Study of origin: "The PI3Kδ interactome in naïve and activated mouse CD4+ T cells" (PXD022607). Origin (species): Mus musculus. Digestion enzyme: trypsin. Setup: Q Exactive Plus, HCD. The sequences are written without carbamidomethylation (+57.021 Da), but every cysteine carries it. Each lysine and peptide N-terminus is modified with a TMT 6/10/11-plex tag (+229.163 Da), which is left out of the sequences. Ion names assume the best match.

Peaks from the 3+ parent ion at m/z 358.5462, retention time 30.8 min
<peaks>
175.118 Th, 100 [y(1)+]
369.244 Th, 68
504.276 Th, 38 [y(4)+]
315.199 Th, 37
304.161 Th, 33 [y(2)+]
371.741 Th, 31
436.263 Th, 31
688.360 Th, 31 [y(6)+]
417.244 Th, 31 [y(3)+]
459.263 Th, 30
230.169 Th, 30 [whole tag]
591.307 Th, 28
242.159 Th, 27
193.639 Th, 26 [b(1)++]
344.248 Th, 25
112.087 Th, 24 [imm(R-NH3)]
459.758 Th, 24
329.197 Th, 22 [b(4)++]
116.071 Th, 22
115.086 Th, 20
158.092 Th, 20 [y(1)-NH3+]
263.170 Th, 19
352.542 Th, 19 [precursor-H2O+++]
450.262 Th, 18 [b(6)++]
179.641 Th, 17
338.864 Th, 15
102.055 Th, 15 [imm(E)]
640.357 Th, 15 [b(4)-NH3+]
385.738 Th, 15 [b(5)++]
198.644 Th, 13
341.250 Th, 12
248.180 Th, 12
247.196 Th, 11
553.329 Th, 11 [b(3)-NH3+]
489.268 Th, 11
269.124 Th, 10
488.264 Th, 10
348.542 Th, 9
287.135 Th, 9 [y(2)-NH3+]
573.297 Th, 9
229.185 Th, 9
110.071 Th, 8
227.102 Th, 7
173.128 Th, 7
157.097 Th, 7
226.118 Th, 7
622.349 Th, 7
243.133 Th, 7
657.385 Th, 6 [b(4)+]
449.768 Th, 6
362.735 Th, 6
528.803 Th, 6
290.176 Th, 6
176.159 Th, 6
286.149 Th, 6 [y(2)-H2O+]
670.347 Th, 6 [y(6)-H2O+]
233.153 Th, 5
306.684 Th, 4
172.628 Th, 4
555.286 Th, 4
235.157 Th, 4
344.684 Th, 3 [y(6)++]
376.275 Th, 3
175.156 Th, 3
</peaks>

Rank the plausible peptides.
RSPSLER - 0.85 / RPSSLER - 0.10
The order of two neighbouring residues is in doubt.

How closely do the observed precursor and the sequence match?
Computed m/z 358.5470, giving -2.3 ppm error.

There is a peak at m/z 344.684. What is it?
The identity of the m/z 344.684 peak is y(6)++: the last 6 residues (SPSLER), charge 2+.